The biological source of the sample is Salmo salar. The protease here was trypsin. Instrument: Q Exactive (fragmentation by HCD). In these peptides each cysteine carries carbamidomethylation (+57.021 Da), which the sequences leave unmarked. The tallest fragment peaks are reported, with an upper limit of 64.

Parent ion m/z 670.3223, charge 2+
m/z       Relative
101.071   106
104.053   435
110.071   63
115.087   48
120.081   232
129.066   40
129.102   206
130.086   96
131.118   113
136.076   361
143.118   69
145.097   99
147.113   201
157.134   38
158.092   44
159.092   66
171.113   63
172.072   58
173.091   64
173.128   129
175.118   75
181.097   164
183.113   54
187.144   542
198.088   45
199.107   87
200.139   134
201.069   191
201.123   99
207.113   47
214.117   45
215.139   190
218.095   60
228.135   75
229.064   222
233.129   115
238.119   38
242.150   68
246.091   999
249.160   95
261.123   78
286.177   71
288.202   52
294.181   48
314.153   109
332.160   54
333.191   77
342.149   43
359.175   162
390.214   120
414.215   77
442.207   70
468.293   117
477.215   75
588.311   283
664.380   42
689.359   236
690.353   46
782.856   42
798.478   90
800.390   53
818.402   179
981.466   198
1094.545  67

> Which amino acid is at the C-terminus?
Lysine [K].

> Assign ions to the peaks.
147.113 y1 +K, 333.191 y2 +W, 390.214 y3 +G, 588.311 y5 +PT, 689.359 y6 +T, 818.402 y7 +E, 981.466 y8 +Y, 1094.545 y9 +L, 246.091 b2 +MN, 359.175 b3 +L, 129.102 y1-H2O, 130.086 y1-NH3, 800.390 y7-H2O, 229.064 b2-NH3, 342.149 b3-NH3, 218.095 a2, 171.113 TP-CO internal, 181.097 TP-H2O internal, 199.107 TP internal, 200.139 NL-CO internal, 228.135 NL internal, 442.207 PTGW internal, 104.053 imm(M), 136.076 imm(Y), 159.092 imm(W)

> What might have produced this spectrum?
1. MNLYETPTGWK (0.99)

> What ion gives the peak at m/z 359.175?
The ion at m/z 359.175 is b3, corresponding to the first 3 residues (MNL), charge 1+.

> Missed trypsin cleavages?
No.

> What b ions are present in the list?
b2 and b3.

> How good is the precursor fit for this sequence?
Theoretical m/z = 670.3212, thus error = +1.7 ppm.